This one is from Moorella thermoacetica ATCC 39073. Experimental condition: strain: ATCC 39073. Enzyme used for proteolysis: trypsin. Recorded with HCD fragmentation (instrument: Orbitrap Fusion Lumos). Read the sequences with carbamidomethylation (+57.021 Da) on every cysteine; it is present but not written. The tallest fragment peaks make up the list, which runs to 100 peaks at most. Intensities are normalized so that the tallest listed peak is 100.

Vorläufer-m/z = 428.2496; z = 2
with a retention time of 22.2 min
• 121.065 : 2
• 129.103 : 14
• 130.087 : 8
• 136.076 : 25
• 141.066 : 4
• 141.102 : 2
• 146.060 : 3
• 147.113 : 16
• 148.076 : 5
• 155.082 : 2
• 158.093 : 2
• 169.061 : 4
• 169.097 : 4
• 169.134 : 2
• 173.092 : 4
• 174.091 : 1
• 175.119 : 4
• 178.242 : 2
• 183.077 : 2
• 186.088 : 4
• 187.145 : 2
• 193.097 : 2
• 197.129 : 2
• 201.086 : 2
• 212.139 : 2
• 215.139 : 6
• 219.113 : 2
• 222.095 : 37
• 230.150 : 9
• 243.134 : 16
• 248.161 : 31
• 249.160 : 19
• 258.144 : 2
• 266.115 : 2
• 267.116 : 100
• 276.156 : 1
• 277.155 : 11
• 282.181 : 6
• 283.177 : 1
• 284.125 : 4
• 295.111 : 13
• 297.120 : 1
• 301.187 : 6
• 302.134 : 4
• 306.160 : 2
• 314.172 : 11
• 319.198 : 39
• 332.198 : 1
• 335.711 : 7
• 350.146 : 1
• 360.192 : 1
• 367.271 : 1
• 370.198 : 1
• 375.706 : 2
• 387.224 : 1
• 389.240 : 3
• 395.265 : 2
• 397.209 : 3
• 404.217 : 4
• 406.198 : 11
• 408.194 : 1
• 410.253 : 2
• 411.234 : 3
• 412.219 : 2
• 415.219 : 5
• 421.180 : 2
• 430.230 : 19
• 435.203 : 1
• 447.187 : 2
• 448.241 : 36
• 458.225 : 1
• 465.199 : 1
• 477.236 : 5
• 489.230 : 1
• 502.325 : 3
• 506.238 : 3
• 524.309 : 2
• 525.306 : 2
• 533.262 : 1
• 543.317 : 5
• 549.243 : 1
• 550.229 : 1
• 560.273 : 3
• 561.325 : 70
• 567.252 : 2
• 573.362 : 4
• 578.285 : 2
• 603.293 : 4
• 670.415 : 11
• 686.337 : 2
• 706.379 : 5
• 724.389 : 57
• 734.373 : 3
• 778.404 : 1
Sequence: ANPALLEK
Match probability: 90%
Elemental formula: C38H66N10O12; Calculated monoisotopic mass: 854.4862 Da; Precursor mass error: -1.8 ppm; Matched intensity: 11%; Backbone bonds with an ion: 6 of 7; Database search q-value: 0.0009; Precursor neutral mass: 854.485 Da
Annotated peaks: y1-H2O 129.103, y1-NH3 130.087, y1 147.113, a2 158.093, b2-NH3 169.061, b2 186.088, y2-H2O 258.144, b3-NH3 266.115, y2 276.156, y6++ 335.711, y3 389.240, y4 502.325, y5 573.362, y6 670.415
Probably co-isolated: MYIEATK, charge 2, m/z 428.22; its peaks: y2 248.161, b2 295.111, y3 319.198, b3 408.194, y4 448.241, y5 561.325, y6 724.389